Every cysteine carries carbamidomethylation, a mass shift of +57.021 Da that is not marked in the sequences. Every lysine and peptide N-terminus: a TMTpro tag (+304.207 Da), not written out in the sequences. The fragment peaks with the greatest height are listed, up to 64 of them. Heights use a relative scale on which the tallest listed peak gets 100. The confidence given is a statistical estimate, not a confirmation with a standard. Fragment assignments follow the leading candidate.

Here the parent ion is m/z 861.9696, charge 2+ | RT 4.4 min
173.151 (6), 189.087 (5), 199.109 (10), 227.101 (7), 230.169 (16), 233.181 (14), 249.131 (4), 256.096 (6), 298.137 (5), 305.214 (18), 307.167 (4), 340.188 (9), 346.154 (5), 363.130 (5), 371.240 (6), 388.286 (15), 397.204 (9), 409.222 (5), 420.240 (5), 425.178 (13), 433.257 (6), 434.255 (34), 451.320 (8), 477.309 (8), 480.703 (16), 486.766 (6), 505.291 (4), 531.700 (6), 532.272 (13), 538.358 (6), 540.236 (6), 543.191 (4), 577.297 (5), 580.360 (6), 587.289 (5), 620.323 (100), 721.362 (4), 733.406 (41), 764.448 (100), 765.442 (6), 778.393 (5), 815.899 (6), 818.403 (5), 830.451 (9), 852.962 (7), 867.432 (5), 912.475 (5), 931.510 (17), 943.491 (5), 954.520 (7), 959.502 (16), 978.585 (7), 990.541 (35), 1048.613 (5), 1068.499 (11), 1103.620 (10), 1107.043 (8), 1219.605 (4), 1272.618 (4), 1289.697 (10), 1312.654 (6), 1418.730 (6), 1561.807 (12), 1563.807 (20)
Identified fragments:
mz,ion
451.320,y1 +K
580.360,y2 +E
764.448,y4 +PS
990.541,y6 +PE
1103.620,y7 +L
1289.697,y9 +AD
434.255,b1 +E
505.291,b2 +A
620.323,b3 +D
733.406,b4 +L
830.451,b5 +P
959.502,b6 +E
1272.618,b9 +PSE
486.766,y6-H2O++
931.510,a6
852.962,precursor-H2O++
199.109,int PE-CO
227.101,int PE
340.188,int LPE
305.214,whole tag
Match: EADLPEPSEK
Confidence: 99%
PTMs: only the fixed ones
Protein's organism: Homo sapiens

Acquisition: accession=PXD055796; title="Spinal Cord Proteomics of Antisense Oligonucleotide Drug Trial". The sample was sourced from Homo sapiens. The sample: run type: fraction series; material: spinal cord tissue; extract: high-pH reversed-phase peptide fraction; fraction: 43. The proteins underwent trypsin digestion. Spectra were recorded on Orbitrap Astral using HCD fragmentation.